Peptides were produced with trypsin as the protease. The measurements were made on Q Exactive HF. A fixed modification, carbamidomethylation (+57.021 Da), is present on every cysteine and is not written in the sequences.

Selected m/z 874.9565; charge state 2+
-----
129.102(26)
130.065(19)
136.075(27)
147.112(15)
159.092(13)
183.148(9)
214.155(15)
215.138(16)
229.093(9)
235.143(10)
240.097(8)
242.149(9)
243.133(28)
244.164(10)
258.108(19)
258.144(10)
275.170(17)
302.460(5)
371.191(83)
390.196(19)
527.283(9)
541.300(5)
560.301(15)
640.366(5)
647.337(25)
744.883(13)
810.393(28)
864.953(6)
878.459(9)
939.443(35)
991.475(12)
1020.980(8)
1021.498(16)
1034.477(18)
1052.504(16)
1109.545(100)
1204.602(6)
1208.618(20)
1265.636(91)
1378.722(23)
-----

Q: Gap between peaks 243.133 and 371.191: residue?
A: The residue matching the gap of 128.058 is glutamine (Q), residue mass 128.059.

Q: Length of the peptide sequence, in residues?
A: Residue count: 16.

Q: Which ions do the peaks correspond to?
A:
147.112: y1+ +K
275.170: y2+ +Q
390.196: y3+ +D
560.301: y5+ +GI
647.337: y6+ +S
810.393: y7+ +Y
939.443: y8+ +E
1109.545: y10+ +GL
1208.618: y11+ +V
1265.636: y12+ +G
1378.722: y13+ +I
243.133: b2+ +IE
371.191: b3+ +Q
541.300: b5+ +IG
640.366: b6+ +V
129.102: y1-H2O+
258.144: y2-NH3+
744.883: y14-H2O++
215.138: a2+
214.155: int(QI-CO)
240.097: int(EQ-H2O)
242.149: int(QI)
258.108: int(EQ)
136.075: immonium Y

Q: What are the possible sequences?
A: IEQIGVGLEYSGIDQK (99%)

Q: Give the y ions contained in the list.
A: y1, y2, y3, y5, y6, y7, y8, y10, y11, y12 and y13.

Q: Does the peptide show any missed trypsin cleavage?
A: None were missed.

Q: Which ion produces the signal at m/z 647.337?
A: The peak at m/z 647.337 is y6+: the last 6 residues (SGIDQK), charge 1+.

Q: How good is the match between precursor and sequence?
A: m/z calculated: 874.9569. Resulting error: -0.4 ppm.